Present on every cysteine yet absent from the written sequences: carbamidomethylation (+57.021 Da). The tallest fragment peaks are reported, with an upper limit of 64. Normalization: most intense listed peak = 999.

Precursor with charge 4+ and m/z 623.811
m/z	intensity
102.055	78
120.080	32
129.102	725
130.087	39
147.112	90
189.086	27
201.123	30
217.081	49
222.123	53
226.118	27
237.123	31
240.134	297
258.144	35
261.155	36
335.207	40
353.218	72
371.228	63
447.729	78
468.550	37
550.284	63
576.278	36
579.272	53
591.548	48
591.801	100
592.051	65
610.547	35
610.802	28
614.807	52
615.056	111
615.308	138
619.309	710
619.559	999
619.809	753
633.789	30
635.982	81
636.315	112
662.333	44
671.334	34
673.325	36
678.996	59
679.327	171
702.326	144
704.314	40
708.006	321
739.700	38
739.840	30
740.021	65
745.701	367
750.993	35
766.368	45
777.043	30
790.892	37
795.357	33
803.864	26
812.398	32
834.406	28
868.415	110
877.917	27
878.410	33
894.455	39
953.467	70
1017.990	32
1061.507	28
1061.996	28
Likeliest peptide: EKLSEGLGFKHDQESKESTTNK
Reliability: secure, 99%
Not ruled out: none
Monoisotopic mass: 2491.2191 Da | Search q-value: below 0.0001 | Precursor neutral mass: 2491.215 Da | Residues the ladder does not order: G6-L7, G8-F9, Q13-E14, S15-K16, S18-T20
Fragment annotation: precursor-NH3^4 619.56 | precursor-NH3^4 iso1 619.81 | y1-H2O 129.10 | precursor-H2O^4 619.31 | y20^3 745.70 | y19^3 708.01 | b2-H2O 240.13 | y6 679.33 | y12^2 702.33 | y17^3 iso1 636.32 | y15^2 868.42 | y21^4 iso1 591.80 | y1 147.11 | y17^3 635.98 | a1 102.06 | y8^2 447.73 | b3-H2O 353.22 | y17^2 953.47 | y21^4 iso2 592.05 | b3 371.23 | y5 550.28 | y18^3 679.00 | y15^3 579.27 | int SE 217.08 | y21^4 591.55 | y13^2 766.37 | b12-H2O^2 662.33 | y1-NH3 130.09 | y8 894.46 | b14-H2O^2 790.89 | y12^3 468.55 | y2 261.16 | y10^2 576.28 | b2 258.14 | b12^2 671.33 | imm F 120.08 | y18^2 1017.99 | int LS 201.12 | y11^2 633.79 | y19^2 1061.51 | b15-H2O^2 834.41 | int ST 189.09

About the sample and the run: Recorded for this sample: material: tempeh; extract: SDS lysate, S-Trap tryptic peptides. The protease used was trypsin. Fragmentation: HCD; instrument: Orbitrap Exploris 480.